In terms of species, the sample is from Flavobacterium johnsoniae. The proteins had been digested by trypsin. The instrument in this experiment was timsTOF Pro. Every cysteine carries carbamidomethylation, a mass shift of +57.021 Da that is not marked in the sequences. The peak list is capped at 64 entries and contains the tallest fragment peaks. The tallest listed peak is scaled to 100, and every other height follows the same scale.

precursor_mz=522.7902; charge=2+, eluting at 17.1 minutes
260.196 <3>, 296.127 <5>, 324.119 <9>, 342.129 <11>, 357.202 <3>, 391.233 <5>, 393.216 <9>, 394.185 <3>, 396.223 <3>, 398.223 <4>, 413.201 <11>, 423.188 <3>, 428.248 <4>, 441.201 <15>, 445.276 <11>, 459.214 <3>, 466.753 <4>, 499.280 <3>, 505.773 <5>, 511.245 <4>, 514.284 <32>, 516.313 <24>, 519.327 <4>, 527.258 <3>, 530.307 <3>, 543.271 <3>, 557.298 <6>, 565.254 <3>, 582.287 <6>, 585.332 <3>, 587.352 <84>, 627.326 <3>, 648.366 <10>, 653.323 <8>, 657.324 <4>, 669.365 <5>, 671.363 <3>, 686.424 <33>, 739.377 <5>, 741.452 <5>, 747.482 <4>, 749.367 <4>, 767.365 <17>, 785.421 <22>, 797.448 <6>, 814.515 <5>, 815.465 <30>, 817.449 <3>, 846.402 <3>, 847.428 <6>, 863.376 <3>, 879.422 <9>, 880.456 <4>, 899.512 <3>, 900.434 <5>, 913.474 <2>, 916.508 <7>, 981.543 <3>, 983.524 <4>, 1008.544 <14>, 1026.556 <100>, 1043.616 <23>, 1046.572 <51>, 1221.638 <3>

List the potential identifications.
QTEVAAANIK
Probability: 99%

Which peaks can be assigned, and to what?
| m/z | ion |
|---|---|
| 260.196 | y2 |
| 342.129 | b3-17 |
| 428.248 | y4-17 |
| 441.201 | b4-17 |
| 445.276 | y4 |
| 511.245 | b5-18 |
| 516.313 | y5 |
| 582.287 | b6-18 |
| 587.352 | y6 |
| 653.323 | b7-18 |
| 686.424 | y7 |
| 767.365 | b8-18 |
| 797.448 | y8-18 |
| 815.465 | y8 |
| 880.456 | b9-18 |
| 916.508 | y9 |

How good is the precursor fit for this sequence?
Calc. m/z 522.7878, error +4.5 ppm.

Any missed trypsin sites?
Zero.

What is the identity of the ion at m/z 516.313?
The peak at m/z 516.313 is y5: the last 5 residues (AANIK), charge 1+.